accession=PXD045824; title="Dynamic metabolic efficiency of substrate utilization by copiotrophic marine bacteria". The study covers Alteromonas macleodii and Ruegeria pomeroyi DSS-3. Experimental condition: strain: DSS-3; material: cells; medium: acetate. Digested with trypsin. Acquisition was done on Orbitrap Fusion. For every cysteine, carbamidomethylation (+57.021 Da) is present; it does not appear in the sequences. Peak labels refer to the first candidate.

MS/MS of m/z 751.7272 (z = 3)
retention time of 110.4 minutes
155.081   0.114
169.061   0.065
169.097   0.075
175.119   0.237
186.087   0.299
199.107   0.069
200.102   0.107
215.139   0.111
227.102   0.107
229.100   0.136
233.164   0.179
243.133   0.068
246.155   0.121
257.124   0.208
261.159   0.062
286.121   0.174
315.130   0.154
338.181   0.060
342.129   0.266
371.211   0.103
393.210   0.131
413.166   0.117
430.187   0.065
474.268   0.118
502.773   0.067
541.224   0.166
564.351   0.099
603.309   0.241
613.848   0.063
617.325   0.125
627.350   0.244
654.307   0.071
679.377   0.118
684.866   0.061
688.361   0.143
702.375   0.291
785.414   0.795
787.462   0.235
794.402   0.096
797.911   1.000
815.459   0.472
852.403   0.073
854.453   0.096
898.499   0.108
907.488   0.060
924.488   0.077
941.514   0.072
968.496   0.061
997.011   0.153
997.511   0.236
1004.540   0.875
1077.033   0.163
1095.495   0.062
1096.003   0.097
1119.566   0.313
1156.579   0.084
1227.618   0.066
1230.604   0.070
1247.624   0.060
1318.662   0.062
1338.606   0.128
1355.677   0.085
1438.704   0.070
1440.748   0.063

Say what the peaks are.
y1+ +R = 175.119, y2+ +A = 246.155, y5+ +IEE = 617.325, y6+ +A = 688.361, y7+ +P = 785.414, y7++ = 393.210, y8+ +L = 898.499, y13+ = 1438.704, b6+ = 702.375, b7+ +I = 815.459, b10+ +PED = 1156.579, b11+ +A = 1227.618, b12+ +Q = 1355.677, a7+ = 787.462, internal GPM = 286.121, internal DAQ = 315.130, internal PED = 342.129, internal PEDA = 413.166, internal PEDAQ = 541.224, internal PEDAQL = 654.307

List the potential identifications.
RLFGPMIPEDAQLPAIEEAR, 0.99